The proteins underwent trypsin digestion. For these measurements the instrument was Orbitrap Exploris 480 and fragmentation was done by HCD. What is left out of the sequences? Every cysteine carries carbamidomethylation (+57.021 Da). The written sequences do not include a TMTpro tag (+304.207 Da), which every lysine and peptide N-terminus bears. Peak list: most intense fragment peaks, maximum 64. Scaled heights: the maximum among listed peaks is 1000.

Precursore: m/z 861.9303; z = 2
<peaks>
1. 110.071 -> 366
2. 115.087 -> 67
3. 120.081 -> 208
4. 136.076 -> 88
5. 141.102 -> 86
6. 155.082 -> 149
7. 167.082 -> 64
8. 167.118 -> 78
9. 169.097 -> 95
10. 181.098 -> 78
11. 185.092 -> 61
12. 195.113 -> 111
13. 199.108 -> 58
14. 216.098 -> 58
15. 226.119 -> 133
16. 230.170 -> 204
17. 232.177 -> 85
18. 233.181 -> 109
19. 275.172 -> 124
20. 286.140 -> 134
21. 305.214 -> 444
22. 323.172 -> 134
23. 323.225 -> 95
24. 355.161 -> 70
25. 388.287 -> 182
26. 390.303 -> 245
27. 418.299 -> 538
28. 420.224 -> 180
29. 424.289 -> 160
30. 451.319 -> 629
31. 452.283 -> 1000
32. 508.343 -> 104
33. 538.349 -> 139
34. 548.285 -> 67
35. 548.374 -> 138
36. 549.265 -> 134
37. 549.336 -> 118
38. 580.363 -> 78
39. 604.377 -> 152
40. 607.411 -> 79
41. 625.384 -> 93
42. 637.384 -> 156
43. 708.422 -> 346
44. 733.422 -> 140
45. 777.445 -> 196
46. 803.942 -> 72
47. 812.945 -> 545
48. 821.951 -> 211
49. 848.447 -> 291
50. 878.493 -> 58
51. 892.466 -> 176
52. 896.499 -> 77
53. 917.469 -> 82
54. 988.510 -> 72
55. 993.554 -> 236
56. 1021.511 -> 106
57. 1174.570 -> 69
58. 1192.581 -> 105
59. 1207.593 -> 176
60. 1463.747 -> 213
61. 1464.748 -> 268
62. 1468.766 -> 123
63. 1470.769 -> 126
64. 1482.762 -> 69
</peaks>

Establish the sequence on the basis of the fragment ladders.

With m/z 861.9303 and charge 2+, the precursor has a neutral mass of 1721.846 Da.

We read the y series from the C-terminus, starting from water plus a proton (19.018):
y1 451.319: +432.301 = K(+304.21)
y2 580.363: +129.044 = E
y3 637.384: +57.021 = G
y4 708.422: +71.038 = A
From the end of the y ladder to the whole peptide (MH+): 1014.43 = an unread stretch

Beginning at a proton (1.007), read the b ions from the N-terminus:
b1 418.299: +417.292 = L/I with the terminal +304.21
b2 604.377: +186.078 = W
b3 733.422: +129.045 = E
b4 848.447: +115.025 = D

Given the precursor mass, the b ion at 848.447 and the y ion at 708.422 break bonds that are 166.99 apart: S(+79.97)

We match the spectrum to LWEDS[Phospho]AGEK, calculated mass 1721.852 Da. Caveat: nothing in these steps tells L from I.

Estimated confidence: very high
Assigned peaks: whole tag at 305.214, a1 at 390.303, b1 at 418.299, y1 at 451.319, y2 at 580.363, b2 at 604.377, y3 at 637.384, y4 at 708.422, b3 at 733.422, y5-H3PO4 at 777.445, parent-H3PO4^2 at 812.945, b4 at 848.447, y6-H3PO4 at 892.466, b5-H3PO4 at 917.469, b6-H3PO4 at 988.510, y7-H3PO4 at 1021.511, b8-H3PO4 at 1174.570, y8-H3PO4 at 1207.593